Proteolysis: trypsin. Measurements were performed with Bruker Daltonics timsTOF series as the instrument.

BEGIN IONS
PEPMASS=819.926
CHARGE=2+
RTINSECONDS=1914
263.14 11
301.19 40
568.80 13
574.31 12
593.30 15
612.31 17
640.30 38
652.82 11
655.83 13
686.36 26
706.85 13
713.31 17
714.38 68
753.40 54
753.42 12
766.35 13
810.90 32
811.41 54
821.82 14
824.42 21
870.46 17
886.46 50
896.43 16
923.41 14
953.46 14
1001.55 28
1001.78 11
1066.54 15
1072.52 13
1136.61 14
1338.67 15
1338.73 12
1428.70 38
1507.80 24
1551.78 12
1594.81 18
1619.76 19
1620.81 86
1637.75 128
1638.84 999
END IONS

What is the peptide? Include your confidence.
PLYEHIAELNGTPGK (secure, 99%)

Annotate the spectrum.
y3 at 301.19, y11++ at 568.80, a5 at 612.31, b5 at 640.30, b6 at 753.40, prec-NH3++ at 811.41, b7 at 824.42, y9 at 886.46, b8 at 953.46, b9 at 1066.54, y11 at 1136.61, b12 at 1338.67, y13 at 1428.70, prec at 1638.84

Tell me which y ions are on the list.
y3, y9, y11 and y13.